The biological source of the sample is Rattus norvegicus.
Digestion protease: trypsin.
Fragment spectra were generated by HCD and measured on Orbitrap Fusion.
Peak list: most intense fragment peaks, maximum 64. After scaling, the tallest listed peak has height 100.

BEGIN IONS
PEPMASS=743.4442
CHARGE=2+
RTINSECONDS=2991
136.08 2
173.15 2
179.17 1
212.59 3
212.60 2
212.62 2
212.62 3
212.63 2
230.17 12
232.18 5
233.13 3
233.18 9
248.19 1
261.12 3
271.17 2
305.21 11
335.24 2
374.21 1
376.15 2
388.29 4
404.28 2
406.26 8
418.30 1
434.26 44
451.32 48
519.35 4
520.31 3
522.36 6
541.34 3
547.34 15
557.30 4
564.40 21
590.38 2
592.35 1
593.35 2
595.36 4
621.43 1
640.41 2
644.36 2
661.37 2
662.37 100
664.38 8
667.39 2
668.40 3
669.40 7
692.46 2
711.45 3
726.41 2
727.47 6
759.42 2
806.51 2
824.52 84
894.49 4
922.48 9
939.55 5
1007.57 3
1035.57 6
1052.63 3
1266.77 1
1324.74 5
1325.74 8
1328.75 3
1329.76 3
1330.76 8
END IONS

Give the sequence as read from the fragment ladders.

The neutral mass of the precursor (m/z 743.4442, 2+) is 1484.874 Da.

Series: y; read from: C-terminus; start: water plus a proton (19.018):
y1 451.32: +432.30 = K(+304.21)
y2 564.40: +113.08 = L/I
y4 824.52: +260.12 = tentatively L/I + M(+15.99), or P + Y, order unknown
y5 939.55: +115.03 = D
y6 1052.63: +113.08 = L/I
MH+ exceeds the last y ion by 433.25, corresponding to E with the terminal +304.21

b-ion series, N-terminus onward, starting at 1.007 (a proton):
b1 434.26: +433.25 = E with the terminal +304.21
b2 547.34: +113.08 = L/I
b3 662.37: +115.03 = D
b5 922.48: +260.11 = tentatively L/I + M(+15.99), or P + Y, order unknown
b6 1035.57: +113.09 = L/I
Spacing between the final b ion and MH+ minus water: 432.30 = K(+304.21)

Reading, N- to C-terminus: (tmtpro)-ELD[260.11]LK(tmtpro) (unresolved stretches are given as masses). Leu and Ile weigh the same, so both are written L.

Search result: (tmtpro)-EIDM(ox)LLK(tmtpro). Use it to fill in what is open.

260.11 = M(ox)L (calculated 260.119)
Total: 1484.877 Da calculated, 1484.874 Da from the precursor.

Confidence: 90%
Interpreted peaks: 305.21 tag ion; 374.21 internal M(ox)LL; 376.15 internal IDM(ox); 406.26 a1; 434.26 b1; 451.32 y1; 519.35 a2; 547.34 b2; 564.40 y2; 644.36 b3-H2O; 662.37 b3; 711.45 p-CH4SO²⁺; 806.51 y4-H2O; 824.52 y4; 894.49 a5; 922.48 b5; 939.55 y5; 1007.57 a6; 1035.57 b6; 1052.63 y6